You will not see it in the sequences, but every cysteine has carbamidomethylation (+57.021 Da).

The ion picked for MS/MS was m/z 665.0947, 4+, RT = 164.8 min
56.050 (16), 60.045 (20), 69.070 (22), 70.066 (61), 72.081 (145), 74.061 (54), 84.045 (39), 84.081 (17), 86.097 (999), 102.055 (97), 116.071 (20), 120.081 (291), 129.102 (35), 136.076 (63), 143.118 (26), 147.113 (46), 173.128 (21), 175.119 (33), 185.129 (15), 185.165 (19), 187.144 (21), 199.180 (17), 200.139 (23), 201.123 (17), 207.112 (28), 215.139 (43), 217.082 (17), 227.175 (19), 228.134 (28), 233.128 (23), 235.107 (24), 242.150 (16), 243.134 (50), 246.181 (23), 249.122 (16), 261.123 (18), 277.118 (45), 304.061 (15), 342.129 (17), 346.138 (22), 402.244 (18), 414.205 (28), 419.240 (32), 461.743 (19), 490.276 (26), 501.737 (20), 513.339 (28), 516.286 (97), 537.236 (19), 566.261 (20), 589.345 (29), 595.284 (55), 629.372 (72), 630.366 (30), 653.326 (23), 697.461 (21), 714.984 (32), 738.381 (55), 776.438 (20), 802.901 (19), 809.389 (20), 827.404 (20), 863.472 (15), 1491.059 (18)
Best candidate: VIHDNFTIIEGLM[Oxidation]TTVHATTATQK (prob. 90%)
Modified residues: oxidation on M13
Monoisotopic mass: 2656.3531 Da
Precursor error: -1.3 ppm
Matched intensity: 66%
Bond coverage: 6 of 23
From protein: Glyceraldehyde-3-phosphate dehydrogenase (CNAG_06699, J9VRH1)
Position in protein: 162-185
Organism: Cryptococcus neoformans
Measured neutral mass: 2656.350 Da
Residues whose order the peaks leave open: V1-D4, N5-T7, G11-L12, M13-Q23
Annotated peaks: immonium V 72.081; y1++ 74.061; immonium E-H2O 84.045; immonium K-NH3 84.081; immonium L/I 86.097; immonium E 102.055; immonium F 120.081; y1-H2O 129.102; y1 147.113; int TV-CO 173.128; a2 185.165; int TI-CO 187.144; int II-CO 199.180; int TV 201.123; int TI 215.139; int II 227.175; b4++ 233.128; int IE 243.134; int FT 249.122; b7++ 414.205; b8-H2O++ 461.743; y12++ 653.326; y14++ 738.381; y15++ 802.901; b7-H2O 809.389; b7 827.404

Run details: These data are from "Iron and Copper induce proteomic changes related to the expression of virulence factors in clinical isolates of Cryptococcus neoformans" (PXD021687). Organism of origin: Cryptococcus neoformans VNI. Experimental condition: strain: clinical isolate 2807 (VNI); material: cytoplasmic protein extract of yeast cells; medium: minimal medium. Digestion was done with trypsin. Acquisition instrument: Q Exactive HF.